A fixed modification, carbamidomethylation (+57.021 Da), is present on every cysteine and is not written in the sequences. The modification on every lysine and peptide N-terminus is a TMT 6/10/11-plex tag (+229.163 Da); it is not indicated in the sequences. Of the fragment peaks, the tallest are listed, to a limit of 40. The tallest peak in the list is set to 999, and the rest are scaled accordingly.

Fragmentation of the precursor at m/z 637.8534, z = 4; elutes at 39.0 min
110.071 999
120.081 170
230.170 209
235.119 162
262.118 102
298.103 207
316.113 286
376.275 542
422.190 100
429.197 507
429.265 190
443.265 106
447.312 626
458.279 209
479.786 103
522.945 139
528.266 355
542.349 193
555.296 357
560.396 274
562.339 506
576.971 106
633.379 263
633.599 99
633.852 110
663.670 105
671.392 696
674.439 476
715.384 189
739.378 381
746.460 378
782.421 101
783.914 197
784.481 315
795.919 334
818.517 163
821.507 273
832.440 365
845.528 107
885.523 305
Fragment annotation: 110.071 [imm H], 120.081 [imm F], 230.170 [intact tag], 235.119 [PH internal], 262.118 [FN internal], 376.275 [y(1)], 429.265 [b(2)], 447.312 [y(2)], 479.786 [y(6) 2+], 522.945 [y(11) 3+], 542.349 [b(3)], 555.296 [y(12) 3+], 560.396 [y(3)], 633.599 [p-NH3 4+], 633.852 [p-NH3 4+ 13C], 663.670 [b(15) 3+], 671.392 [b(4)], 674.439 [y(4)], 715.384 [y(10) 2+], 739.378 [b(11) 2+], 783.914 [y(11) 2+], 784.481 [b(5)], 795.919 [b(12) 2+], 821.507 [y(5)], 832.440 [y(12) 2+], 885.523 [b(6)]
Hits:
1) QALELTPHDENIHFNLAK: 99%
Modifications: only the fixed ones; Calculated monoisotopic mass: 2547.3851 Da; Mass error: -0.2 ppm; Matched intensity: 70%; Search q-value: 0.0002; Taxon: Oceanidesulfovibrio marinus; Observed mass: 2547.384 Da

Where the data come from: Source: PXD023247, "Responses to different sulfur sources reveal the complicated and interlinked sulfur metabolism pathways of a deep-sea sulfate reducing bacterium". The sample was sourced from Oceanidesulfovibrio marinus. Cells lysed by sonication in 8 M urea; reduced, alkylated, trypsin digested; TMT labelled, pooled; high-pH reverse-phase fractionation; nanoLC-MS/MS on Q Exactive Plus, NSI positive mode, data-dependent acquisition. Sample details: run type: fraction series; strain: CS1; material: cells. The enzyme used for digestion was trypsin. Instrument = Q Exactive Plus; fragmentation = HCD.